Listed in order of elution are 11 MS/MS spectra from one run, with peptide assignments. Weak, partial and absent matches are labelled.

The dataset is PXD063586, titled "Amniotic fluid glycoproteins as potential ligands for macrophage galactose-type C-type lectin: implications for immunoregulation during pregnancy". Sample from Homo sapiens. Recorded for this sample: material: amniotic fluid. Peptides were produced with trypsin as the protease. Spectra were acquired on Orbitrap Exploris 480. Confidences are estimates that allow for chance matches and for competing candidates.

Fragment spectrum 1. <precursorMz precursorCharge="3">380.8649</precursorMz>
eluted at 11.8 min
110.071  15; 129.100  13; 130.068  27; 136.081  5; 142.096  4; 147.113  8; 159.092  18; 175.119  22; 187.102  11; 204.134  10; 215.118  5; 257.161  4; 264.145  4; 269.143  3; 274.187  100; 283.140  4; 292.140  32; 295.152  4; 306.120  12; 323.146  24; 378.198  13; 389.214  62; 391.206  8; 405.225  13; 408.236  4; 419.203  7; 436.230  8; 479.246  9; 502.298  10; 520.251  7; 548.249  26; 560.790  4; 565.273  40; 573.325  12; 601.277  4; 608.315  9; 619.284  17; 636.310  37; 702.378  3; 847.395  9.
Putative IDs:
- [+26.0157]-AGHIAWTSSGK: 0.85
- other: 0.15
PTMs: an acetaldehyde adduct on the N-terminus
Monoisotopic mass: 1139.5724 Da
Precursor mass error: +0.4 ppm
Intensity explained: 19%
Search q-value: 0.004
Taxon: Homo sapiens
Annotation: 110.071: H immonium | 147.113: y1+ | 159.092: W immonium | 204.134: y2+ | 264.145: a3+ | 292.140: b3+ | 378.198: y4+ | 405.225: b4+ | 479.246: y5+

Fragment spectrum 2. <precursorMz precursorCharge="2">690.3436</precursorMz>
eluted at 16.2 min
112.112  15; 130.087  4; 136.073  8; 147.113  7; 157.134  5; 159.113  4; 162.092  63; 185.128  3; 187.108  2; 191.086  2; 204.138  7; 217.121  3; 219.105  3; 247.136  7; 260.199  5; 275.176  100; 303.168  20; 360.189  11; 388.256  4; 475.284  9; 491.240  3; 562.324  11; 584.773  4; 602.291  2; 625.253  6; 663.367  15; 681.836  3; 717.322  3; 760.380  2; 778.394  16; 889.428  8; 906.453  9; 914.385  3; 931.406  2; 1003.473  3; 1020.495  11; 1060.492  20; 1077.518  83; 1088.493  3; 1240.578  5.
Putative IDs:
- [+26.0157]-IYGNQDTSSQLK: 0.80
- other: 0.20
Annotation: 112.112: a1+ | 130.087: y1-NH3+ | 147.113: y1+ | 260.199: y2+ | 275.176: a2+ | 303.168: b2+ | 360.189: b3+ | 388.256: y3+ | 475.284: y4+ | 562.324: y5+ | 602.291: b5+ | 663.367: y6+ | 681.836: precursor-NH3++ | 717.322: b6+ | 760.380: y7-H2O+ | 778.394: y7+ | 889.428: y8-NH3+ | 906.453: y8+ | 1003.473: y9-NH3+ | 1020.495: y9+ | 1060.492: y10-NH3+ | 1077.518: y10+ | 1240.578: y11+

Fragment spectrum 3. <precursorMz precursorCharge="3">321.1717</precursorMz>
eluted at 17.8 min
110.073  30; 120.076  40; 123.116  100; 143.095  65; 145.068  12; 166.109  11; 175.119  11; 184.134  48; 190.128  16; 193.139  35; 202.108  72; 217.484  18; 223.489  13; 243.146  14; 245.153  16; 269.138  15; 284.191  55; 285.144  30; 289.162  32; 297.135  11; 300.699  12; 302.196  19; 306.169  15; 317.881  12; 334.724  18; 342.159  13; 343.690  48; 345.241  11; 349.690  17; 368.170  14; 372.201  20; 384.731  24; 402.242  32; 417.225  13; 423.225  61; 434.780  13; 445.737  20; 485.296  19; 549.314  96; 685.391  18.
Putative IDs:
- AFH[+57.0215]FLNR: 0.40
- [+57.0215]-AFHFLNR: 0.30
- other: 0.30
Annotation for the leading candidate: 110.073: H immonium | 175.119: y1+ | 289.162: y2+ | 372.201: y5++ | 402.242: y3+ | 445.737: y6++ | 549.314: y4+

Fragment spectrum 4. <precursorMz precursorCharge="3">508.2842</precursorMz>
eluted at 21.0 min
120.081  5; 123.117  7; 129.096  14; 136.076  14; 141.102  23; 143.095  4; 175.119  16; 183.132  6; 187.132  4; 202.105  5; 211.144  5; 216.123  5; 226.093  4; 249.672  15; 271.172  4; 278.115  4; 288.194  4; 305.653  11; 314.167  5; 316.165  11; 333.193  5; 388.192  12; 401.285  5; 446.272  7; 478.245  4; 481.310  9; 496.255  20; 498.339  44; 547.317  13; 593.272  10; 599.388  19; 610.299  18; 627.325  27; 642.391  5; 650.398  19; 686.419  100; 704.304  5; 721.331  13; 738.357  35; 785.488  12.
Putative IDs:
- [+57.0215]-KFYNQVSTPLLR: 0.65
- K[+57.0215]FYNQVSTPLLR: 0.10
- other: 0.25
Annotation for the leading candidate: 120.081: F immonium | 136.076: Y immonium | 175.119: y1+ | 211.144: int. PL | 249.672: y4++ | 278.115: int. YN | 305.653: b4++ | 316.165: b2-NH3+ | 333.193: b2+ | 401.285: y3+ | 478.245: b3-H2O+ | 481.310: y4-NH3+ | 496.255: b3+ | 498.339: y4+ | 593.272: b4-NH3+ | 599.388: y5+ | 610.299: b4+ | 686.419: y6+ | 721.331: b5-NH3+ | 738.357: b5+ | 785.488: y7+

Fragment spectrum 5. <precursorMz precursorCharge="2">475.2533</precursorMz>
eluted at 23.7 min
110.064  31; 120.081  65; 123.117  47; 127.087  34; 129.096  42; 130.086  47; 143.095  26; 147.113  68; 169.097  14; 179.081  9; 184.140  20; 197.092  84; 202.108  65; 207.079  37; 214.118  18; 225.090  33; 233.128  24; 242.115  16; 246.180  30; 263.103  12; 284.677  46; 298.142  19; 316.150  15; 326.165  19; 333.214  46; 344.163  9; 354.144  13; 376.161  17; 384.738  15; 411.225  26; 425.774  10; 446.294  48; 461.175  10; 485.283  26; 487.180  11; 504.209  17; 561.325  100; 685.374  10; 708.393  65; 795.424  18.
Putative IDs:
- [+26.0157]-QSFDLSVK: 0.90
PTMs: an acetaldehyde adduct on the N-terminus
Monoisotopic mass: 948.4916 Da
Precursor mass error: +0.4 ppm
Intensity explained: 52%
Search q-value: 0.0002
Taxon: Homo sapiens
Annotation: 120.081: F immonium | 127.087: a1+ | 130.086: y1-NH3+ | 147.113: y1+ | 214.118: a2+ | 225.090: b2-NH3+ | 242.115: b2+ | 246.180: y2+ | 263.103: int. FD | 298.142: int. DLS-H2O | 316.150: int. DLS | 333.214: y3+ | 446.294: y4+ | 487.180: b4-NH3+ | 504.209: b4+ | 561.325: y5+ | 708.393: y6+ | 795.424: y7+

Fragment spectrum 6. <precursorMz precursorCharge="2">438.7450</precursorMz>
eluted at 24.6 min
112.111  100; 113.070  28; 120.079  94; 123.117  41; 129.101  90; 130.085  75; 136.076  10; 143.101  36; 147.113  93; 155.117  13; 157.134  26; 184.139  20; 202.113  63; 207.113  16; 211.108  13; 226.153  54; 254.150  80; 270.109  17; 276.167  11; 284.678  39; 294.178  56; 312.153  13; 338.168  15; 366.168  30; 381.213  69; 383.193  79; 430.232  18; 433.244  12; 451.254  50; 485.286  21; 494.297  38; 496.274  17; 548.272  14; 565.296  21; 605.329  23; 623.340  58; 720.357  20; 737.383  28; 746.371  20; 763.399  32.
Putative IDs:
- [+26.0157]-LNELSFK: 0.85
- other: 0.15
PTMs: an acetaldehyde adduct on the N-terminus
Monoisotopic mass: 875.4753 Da
Precursor mass error: +0.2 ppm
Intensity explained: 67%
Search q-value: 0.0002
Annotation: 112.111: a1+ | 120.079: F immonium | 129.101: y1-H2O+ | 130.085: y1-NH3+ | 147.113: y1+ | 226.153: a2+ | 254.150: b2+ | 294.178: y2+ | 366.168: b3-NH3+ | 381.213: y3+ | 383.193: b3+ | 430.232: precursor-NH3++ | 494.297: y4+ | 496.274: b4+ | 565.296: b5-H2O+ | 605.329: y5-H2O+ | 623.340: y5+ | 720.357: y6-NH3+ | 737.383: y6+

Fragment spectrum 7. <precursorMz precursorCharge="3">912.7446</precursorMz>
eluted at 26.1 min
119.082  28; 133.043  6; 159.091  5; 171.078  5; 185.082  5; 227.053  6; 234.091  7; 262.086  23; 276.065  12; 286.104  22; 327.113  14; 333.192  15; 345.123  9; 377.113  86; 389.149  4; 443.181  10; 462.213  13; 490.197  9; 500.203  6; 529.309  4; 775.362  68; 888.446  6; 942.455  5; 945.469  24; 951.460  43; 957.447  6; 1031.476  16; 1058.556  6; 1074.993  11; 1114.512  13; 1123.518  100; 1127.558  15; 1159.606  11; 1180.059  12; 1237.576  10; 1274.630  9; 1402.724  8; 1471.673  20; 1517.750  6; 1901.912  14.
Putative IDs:
- TC[+57.0215]DLPSC[+57.0215]PGTEDKDTLGLPSEEWK with an M+1 precursor: 0.99
PTMs: carbamidomethylation on C2 and carbamidomethylation on C7
Formula: C115H179N29O44S2
Monoisotopic mass: 2734.2102 Da
Intensity explained: 82%
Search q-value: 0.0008
Taxon: Homo sapiens
Annotation: 133.043: C(cam) immonium | 159.091: W immonium | 234.091: a2+ | 262.086: b2+ | 276.065: int. C[+57.0215]D | 327.113: int. PSC[+57.0215]-H2O | 333.192: y2+ | 345.123: int. PSC[+57.0215] | 377.113: b3+ | 389.149: int. C[+57.0215]DL | 443.181: int. PSEE | 490.197: b4+ | 500.203: int. PGTED | 775.362: y6+ | 888.446: y7+ | 942.455: y17-H2O++ | 945.469: y8+ | 951.460: y17++ | 1031.476: y18++ | 1058.556: y9+ | 1074.993: y19++ | 1114.512: y20-H2O++ | 1123.518: y20++ | 1159.606: y10+ | 1180.059: y21++ | 1237.576: y22++ | 1274.630: y11+ | 1402.724: y12+ | 1517.750: y13+ | 1901.912: y17+

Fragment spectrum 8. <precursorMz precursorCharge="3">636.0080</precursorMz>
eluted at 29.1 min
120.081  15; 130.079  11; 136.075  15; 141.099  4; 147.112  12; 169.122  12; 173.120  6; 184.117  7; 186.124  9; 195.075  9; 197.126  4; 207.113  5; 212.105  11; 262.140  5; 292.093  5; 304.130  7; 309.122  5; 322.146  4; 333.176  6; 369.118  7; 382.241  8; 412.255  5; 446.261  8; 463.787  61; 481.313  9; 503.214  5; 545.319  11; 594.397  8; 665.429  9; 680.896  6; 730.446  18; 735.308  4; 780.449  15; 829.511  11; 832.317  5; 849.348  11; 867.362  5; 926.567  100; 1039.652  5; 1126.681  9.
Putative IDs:
- NPNGYSFSIPVK[+57.0215]VLADK: 0.75
- other: 0.25
Annotation: 120.081: F immonium | 136.075: Y immonium | 147.112: y1+ | 195.075: b2-NH3+ | 212.105: b2+ | 262.140: y2+ | 309.122: b3-NH3+ | 333.176: y3+ | 446.261: y4+ | 463.787: y8++ | 481.313: int. PVK[+57.0215]V | 594.397: int. PVK[+57.0215]VL | 680.896: y12++ | 730.446: y6+ | 829.511: y7+ | 849.348: b8-H2O+ | 867.362: b8+ | 926.567: y8+ | 1039.652: y9+ | 1126.681: y10+

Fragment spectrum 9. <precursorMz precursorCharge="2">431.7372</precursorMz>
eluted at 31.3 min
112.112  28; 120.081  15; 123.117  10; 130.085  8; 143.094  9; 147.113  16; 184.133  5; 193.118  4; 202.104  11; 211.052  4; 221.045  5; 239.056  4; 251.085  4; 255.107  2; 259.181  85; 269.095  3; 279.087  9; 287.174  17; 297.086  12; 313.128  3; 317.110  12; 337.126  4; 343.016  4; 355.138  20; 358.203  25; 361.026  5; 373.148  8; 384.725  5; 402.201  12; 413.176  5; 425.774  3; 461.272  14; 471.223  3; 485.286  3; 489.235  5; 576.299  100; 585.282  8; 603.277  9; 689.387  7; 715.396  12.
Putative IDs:
- [+26.0157]-FLDSNIK: 0.80
- other: 0.20
Annotation: 120.081: F immonium | 130.085: y1-NH3+ | 147.113: y1+ | 259.181: a2+ | 287.174: b2+ | 317.110: int. DSN | 402.201: b3+ | 461.272: y4+ | 471.223: b4-H2O+ | 489.235: b4+ | 576.299: y5+ | 603.277: b5+ | 689.387: y6+

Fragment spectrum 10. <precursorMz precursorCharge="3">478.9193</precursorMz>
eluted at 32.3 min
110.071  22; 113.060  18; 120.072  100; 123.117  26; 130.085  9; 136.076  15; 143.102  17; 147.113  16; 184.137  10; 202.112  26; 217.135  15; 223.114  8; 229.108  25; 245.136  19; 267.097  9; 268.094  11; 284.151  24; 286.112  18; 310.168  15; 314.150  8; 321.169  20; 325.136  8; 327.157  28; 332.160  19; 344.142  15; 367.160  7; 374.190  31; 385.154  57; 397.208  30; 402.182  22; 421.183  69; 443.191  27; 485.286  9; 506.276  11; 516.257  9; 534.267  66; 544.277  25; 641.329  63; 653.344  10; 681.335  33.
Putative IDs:
- [+26.0157]-EQHLFLPFSYK: 0.90
PTMs: an acetaldehyde adduct on the N-terminus
Monoisotopic mass: 1433.7343 Da
Precursor mass error: +1.2 ppm
Intensity explained: 45%
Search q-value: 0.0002
Taxon: Homo sapiens
Annotation: 110.071: H immonium | 130.085: y1-NH3+ | 136.076: Y immonium | 147.113: y1+ | 267.097: b2-NH3+ | 314.150: int. PFS-H2O | 321.169: y5++ | 332.160: int. PFS | 397.208: y3+ | 421.183: b3+ | 506.276: a4+ | 516.257: b4-H2O+ | 534.267: b4+ | 544.277: y4+ | 641.329: y5+ | 653.344: a5+ | 681.335: b5+

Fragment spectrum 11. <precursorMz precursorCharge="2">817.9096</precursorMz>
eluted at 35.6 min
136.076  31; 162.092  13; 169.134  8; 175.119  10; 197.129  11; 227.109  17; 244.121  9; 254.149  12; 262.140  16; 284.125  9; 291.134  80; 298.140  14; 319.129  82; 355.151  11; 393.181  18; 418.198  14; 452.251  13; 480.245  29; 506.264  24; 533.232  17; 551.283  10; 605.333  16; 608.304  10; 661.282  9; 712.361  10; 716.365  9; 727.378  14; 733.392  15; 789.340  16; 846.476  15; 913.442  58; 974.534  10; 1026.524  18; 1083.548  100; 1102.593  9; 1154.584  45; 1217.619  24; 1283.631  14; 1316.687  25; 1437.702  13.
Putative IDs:
- [+26.0157]-YEVDQQIQVLMDK: 0.90
PTMs: an acetaldehyde adduct on the N-terminus
Monoisotopic mass: 1633.8022 Da
Precursor mass error: +1.5 ppm
Intensity explained: 49%
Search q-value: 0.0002
Taxon: Homo sapiens
Annotation: 136.076: Y immonium | 162.092: a1+ | 262.140: y2+ | 291.134: a2+ | 319.129: b2+ | 393.181: y3+ | 418.198: b3+ | 506.264: y4+ | 605.333: y5+ | 661.282: b5+ | 716.365: y6-NH3+ | 733.392: y6+ | 789.340: b6+ | 846.476: y7+ | 974.534: y8+ | 1102.593: y9+ | 1217.619: y10+ | 1316.687: y11+